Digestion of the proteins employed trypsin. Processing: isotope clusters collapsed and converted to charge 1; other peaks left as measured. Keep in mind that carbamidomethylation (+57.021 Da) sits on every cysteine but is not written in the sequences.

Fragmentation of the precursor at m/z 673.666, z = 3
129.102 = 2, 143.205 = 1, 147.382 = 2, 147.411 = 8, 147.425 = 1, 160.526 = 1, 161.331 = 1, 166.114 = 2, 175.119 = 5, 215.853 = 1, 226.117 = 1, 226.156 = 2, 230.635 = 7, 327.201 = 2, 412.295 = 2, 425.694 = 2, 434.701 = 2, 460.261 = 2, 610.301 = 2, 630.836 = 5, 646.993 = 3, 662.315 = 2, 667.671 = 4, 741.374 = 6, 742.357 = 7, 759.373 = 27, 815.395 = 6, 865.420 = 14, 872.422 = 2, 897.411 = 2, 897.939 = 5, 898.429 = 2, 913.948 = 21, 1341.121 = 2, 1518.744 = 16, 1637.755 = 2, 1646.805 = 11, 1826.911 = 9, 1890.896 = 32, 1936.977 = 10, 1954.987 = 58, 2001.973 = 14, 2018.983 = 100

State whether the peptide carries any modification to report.
Yes - oxidation on M3.

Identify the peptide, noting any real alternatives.
1. KPM[Oxidation]QEELSTTVPSDERR, 0.99

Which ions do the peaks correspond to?
166.114 y2(2+); 175.119 y1; 226.156 b2; 230.635 y3(2+); 460.261 y3; 630.836 y11(2+); 662.315 y5; 667.671 parent-H2O(3+); 741.374 y6-H2O; 742.357 y6-NH3; 759.373 y6; 815.395 y14-NH3(2+); 865.420 y15-CH4SO(2+); 872.422 b7; 897.411 y15(2+); 913.948 b16-H2O(2+); 1518.744 y13; 1646.805 y14; 1890.896 y16; 2018.983 parent